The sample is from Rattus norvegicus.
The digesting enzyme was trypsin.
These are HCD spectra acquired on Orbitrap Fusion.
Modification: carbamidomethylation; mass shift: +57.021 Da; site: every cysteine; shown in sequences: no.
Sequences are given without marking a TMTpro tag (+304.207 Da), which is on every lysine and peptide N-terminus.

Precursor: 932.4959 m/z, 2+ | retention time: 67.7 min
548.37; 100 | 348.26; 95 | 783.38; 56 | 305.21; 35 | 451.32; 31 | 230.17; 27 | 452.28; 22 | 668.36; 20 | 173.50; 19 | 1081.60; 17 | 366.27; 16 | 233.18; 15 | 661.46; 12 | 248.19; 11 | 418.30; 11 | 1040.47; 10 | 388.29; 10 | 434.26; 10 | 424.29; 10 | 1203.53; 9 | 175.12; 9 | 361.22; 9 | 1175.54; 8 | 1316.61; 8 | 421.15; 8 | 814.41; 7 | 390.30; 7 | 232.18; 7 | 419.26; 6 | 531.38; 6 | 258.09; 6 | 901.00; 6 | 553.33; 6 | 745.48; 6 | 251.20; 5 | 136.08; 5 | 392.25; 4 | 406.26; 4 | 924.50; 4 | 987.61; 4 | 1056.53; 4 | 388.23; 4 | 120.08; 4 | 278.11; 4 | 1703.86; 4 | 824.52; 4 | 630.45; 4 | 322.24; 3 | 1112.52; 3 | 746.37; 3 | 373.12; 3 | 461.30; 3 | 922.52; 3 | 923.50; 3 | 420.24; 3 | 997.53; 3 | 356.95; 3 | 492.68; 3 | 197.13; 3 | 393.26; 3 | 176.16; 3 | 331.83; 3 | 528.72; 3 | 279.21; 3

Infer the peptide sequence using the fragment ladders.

Neutral mass 1862.977 Da (precursor m/z 932.4959, 2+).

Reading from the C-terminal end, the y series starts at water plus a proton (19.018):
y1 451.32: +432.30 = K(+304.21)
y2 548.37: +97.05 = P
y3 661.46: +113.09 = L/I
y4 824.52: +163.06 = Y
y6 1081.60: +257.08 = a gap consistent with C(+57.02) + P
Taking the last y ion from MH+ leaves 782.38 = an open gap

b series | from N-terminus | start H+ (1.007):
b1 452.28: +451.27 = F with the terminal +304.21
b2 553.33: +101.05 = T
b3 668.36: +115.03 = D
b4 783.38: +115.02 = D
b6 1040.47: +257.09 = a gap consistent with C(+57.02) + P, or E + Q
b7 1203.53: +163.06 = Y
b8 1316.61: +113.08 = L/I
What remains between the final b ion and the whole peptide (MH+, less water)? 529.36 = a gap consistent with K(+304.21) + P

Together the steps give FTDD(257.09 Da)YLPK, with each open stretch written as its mass. Read L as L or I.

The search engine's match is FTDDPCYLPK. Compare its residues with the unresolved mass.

PC(cam) accounts for the 257.09 gap (calc. 257.083).
Peptide mass: 1862.973 Da (calculated).

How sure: 99%
Fragment matches: 548.37 = y2 | 783.38 = b4 | 305.21 = whole tag | 451.32 = y1 | 452.28 = b1 | 668.36 = b3 | 1081.60 = y6 | 661.46 = y3 | 1040.47 = b6 | 424.29 = a1 | 1203.53 = b7 | 1175.54 = a7 | 1316.61 = b8 | 421.15 = int(PCY) | 258.09 = int(PC) | 553.33 = b2 | 136.08 = imm. Y | 120.08 = imm. F | 824.52 = y4 | 373.12 = int(DPC) | 923.50 = p-H2O 2+